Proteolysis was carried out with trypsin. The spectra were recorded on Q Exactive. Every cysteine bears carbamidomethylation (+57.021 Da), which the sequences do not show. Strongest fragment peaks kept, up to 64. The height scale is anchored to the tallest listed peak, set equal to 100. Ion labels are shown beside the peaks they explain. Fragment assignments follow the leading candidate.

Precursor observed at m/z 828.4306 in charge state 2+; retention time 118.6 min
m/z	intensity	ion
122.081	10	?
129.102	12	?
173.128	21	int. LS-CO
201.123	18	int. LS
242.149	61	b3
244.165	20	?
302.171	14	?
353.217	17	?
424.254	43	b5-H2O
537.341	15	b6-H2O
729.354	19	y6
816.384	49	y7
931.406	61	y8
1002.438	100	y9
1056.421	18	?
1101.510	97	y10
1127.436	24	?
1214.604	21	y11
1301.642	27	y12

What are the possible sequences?
IGALSIVADSPEEAQR 0.99

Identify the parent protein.
Aspartate aminotransferase (AAT1_2, B5YN39, Thalassiosira pseudonana), residues 272 to 287.

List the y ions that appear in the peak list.
y6, y7, y8, y9, y10, y11 and y12.

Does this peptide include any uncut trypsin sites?
None were missed.